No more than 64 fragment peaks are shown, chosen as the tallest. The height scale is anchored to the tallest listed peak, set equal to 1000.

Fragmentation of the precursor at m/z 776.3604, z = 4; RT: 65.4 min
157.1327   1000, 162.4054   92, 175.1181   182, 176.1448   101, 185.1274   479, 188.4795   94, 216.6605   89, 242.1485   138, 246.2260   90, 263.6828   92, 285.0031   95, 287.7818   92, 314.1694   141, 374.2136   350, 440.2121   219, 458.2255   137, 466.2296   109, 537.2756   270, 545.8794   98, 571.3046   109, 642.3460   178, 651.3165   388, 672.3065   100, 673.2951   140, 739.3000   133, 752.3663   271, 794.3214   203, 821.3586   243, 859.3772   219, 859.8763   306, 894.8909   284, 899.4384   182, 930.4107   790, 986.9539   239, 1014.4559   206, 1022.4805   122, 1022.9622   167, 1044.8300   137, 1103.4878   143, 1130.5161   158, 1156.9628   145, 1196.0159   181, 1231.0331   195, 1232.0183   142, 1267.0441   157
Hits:
1) ALESGLAAGEC(+57.02)AIAALQNGGPDDFTNYAQR, carrying a sodium ion in place of a proton (+21.982 Da) at an undetermined site (0.90)
Protein match: Geranylgeranyl reductase (MSMEI_0998, I7G7T9); Protein positions: 308-337; Neutral mass: 3101.412 Da
Fragment assignments:
- 157.1327: a(2)
- 175.1181: y(1)
- 185.1274: b(2)
- 242.1485: internal-LQ
- 314.1694: b(3)
- 374.2136: y(3)
- 440.2121: b(5)-H2O
- 458.2255: b(5)
- 537.2756: y(4)
- 571.3046: b(6)
- 642.3460: b(7)
- 651.3165: y(5)
- 752.3663: y(6)
- 794.3214: y(14)-NH3^2
- 859.3772: y(15)^2
- 859.8763: y(15)^2+i
- 894.8909: y(16)^2
- 899.4384: b(10)
- 930.4107: y(17)^2
- 986.9539: y(18)^2
- 1014.4559: y(8)
- 1022.4805: y(19)^2
- 1130.5161: b(12)
- 1231.0331: y(23)^2

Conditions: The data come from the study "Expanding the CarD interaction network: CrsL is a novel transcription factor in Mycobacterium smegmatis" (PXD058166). The sample was taken from Mycolicibacterium smegmatis. Conditions of this sample: material: cells; genotype: ApeB-FLAG; treatment: anhydrotetracycline induction; dose: 10 ng/mL anhydrotetracycline; time: stationary phase (24 h); medium: Middlebrook 7H9 with 0.2% glycerol and 0.05% Tween 80; extract: anti-FLAG immunoprecipitation eluate. The peptides come from proteins digested with trypsin. Fragment spectra were generated by HCD and measured on Orbitrap Fusion Lumos.